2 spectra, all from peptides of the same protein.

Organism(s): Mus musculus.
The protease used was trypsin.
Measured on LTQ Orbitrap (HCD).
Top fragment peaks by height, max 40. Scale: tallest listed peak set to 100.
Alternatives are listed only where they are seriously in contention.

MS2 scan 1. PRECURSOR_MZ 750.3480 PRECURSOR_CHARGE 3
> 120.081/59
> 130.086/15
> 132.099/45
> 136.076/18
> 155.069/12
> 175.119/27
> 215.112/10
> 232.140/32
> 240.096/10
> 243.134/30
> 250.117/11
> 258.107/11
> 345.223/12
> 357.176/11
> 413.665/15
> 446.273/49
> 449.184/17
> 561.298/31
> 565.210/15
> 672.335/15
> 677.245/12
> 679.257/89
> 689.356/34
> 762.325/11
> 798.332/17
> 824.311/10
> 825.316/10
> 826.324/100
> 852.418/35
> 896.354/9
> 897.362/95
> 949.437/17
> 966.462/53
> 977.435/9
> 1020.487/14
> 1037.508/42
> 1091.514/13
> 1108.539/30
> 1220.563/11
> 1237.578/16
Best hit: [+32.0564]-EM[+15.9949]EENFALEAANYQDTIGR, probable, 90%
Fragment matches:
> 120.081/59 (Imm-F)
> 130.086/15 (?)
> 132.099/45 (?)
> 136.076/18 (Imm-Y)
> 155.069/12 (?)
> 175.119/27 (y1)
> 215.112/10 (y2-17)
> 232.140/32 (y2)
> 240.096/10 (?)
> 243.134/30 (internal LE)
> 250.117/11 (?)
> 258.107/11 (?)
> 345.223/12 (y3)
> 357.176/11 (?)
> 413.665/15 (?)
> 446.273/49 (y4)
> 449.184/17 (?)
> 561.298/31 (y5)
> 565.210/15 (?)
> 672.335/15 (y6-17)
> 677.245/12 (?)
> 679.257/89 (?)
> 689.356/34 (y6)
> 762.325/11 (?)
> 798.332/17 (?)
> 824.311/10 (?)
> 825.316/10 (?)
> 826.324/100 (?)
> 852.418/35 (y7)
> 896.354/9 (?)
> 897.362/95 (?)
> 949.437/17 (y8-17)
> 966.462/53 (y8)
> 977.435/9 (?)
> 1020.487/14 (?)
> 1037.508/42 (y9)
> 1091.514/13 (y10-17)
> 1108.539/30 (y10)
> 1220.563/11 (y11-17)
> 1237.578/16 (y11)

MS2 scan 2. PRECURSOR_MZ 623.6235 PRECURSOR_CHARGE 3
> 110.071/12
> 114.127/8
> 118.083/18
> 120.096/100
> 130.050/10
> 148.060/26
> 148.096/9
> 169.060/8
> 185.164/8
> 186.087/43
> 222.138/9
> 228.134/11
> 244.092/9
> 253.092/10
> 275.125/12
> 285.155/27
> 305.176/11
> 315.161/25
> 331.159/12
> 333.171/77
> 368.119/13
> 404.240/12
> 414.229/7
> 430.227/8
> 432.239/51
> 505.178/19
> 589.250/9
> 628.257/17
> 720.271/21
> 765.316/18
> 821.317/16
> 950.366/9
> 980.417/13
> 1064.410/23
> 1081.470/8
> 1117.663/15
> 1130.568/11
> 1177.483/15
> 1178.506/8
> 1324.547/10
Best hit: [+32.0564]-DGQVINETSQHHDDLE, probable, 90%
Fragment matches:
> 110.071/12 (Imm-H)
> 114.127/8 (?)
> 118.083/18 (?)
> 120.096/100 (a1)
> 130.050/10 (y1-18)
> 148.060/26 (y1)
> 148.096/9 (?)
> 169.060/8 (?)
> 185.164/8 (?)
> 186.087/43 (internal GQ)
> 222.138/9 (?)
> 228.134/11 (internal QV)
> 244.092/9 (internal NE)
> 253.092/10 (internal HD)
> 275.125/12 (internal HH)
> 285.155/27 (internal GQV)
> 305.176/11 (a3)
> 315.161/25 (b3-18)
> 331.159/12 (?)
> 333.171/77 (b3)
> 368.119/13 (internal HDD)
> 404.240/12 (?)
> 414.229/7 (b4-18)
> 430.227/8 (?)
> 432.239/51 (b4)
> 505.178/19 (internal HHDD)
> 589.250/9 (?)
> 628.257/17 (y5)
> 720.271/21 (?)
> 765.316/18 (y6)
> 821.317/16 (?)
> 950.366/9 (?)
> 980.417/13 (?)
> 1064.410/23 (?)
> 1081.470/8 (?)
> 1117.663/15 (?)
> 1130.568/11 (?)
> 1177.483/15 (?)
> 1178.506/8 (?)
> 1324.547/10 (y11)

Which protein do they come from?
Vimentin (Vim, P20152).

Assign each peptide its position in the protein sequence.
EMEENFALEAANYQDTIGR (346-364), DGQVINETSQHHDDLE (451-466).

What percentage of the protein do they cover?
35 of 466 residues covered (8%).